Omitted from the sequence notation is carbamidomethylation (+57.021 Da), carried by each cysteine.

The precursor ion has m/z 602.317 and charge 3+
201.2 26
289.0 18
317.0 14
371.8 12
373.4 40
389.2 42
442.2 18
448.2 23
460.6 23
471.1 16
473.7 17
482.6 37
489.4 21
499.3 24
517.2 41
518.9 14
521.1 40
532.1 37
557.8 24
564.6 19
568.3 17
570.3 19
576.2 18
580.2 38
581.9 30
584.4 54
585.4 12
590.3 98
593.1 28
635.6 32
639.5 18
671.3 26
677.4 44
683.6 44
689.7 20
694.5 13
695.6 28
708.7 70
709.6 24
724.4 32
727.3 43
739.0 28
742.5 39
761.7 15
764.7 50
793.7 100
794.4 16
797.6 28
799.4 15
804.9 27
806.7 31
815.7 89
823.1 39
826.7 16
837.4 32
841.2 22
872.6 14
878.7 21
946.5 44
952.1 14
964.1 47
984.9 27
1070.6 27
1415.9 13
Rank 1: LSGAASLAAVAESCGATLR
Est. probability: 0.99
Modifications: only the fixed ones
Theoretical neutral mass: 1803.9149 Da
Bonds covered: 10 of 18
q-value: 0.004
Protein match: Acidic leucine-rich nuclear phosphoprotein 32-related protein 2 (Os03g0668900, Q7Y180)
Location: 90-108
Taxon: Oryza sativa
Order not fixed by the main ion series: L1-S2, G3-A4, A5-A8, A11-E12, G15-A16, T17-L18
Fragment annotation:
201.2 26 b2
289.0 18 none
317.0 14 none
371.8 12 b9^2+
373.4 40 none
389.2 42 y3
442.2 18 y4-H2O
448.2 23 none
460.6 23 none
471.1 16 none
473.7 17 y9-H2O^2+
482.6 37 y9^2+
489.4 21 none
499.3 24 y5-H2O
517.2 41 y5
518.9 14 none
521.1 40 b12^2+
532.1 37 y10^2+
557.8 24 none
564.6 19 none
568.3 17 none
570.3 19 none
576.2 18 none
580.2 38 none
581.9 30 none
584.4 54 none
585.4 12 none
590.3 98 none
593.1 28 none
635.6 32 none
639.5 18 none
671.3 26 b8
677.4 44 y6
683.6 44 none
689.7 20 none
694.5 13 y14-H2O^2+
695.6 28 none
708.7 70 b16^2+
709.6 24 none
724.4 32 none
727.3 43 none
739.0 28 y15^2+
742.5 39 b9
761.7 15 none
764.7 50 y7
793.7 100 none
794.4 16 none
797.6 28 none
799.4 15 none
804.9 27 none
806.7 31 none
815.7 89 b18^2+
823.1 39 none
826.7 16 none
837.4 32 none
841.2 22 none
872.6 14 none
878.7 21 none
946.5 44 none
952.1 14 none
964.1 47 none
984.9 27 none
1070.6 27 none
1415.9 13 none

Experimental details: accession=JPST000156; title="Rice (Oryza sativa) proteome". Biological source: Oryza sativa. Sample conditions: material: undifferentiated cultured cells; extract: tryptic digest; fraction: IEF fraction 4. The digest was prepared with trypsin. Acquisition instrument: LTQ Orbitrap. Fragment tolerance: 0.5 m/z.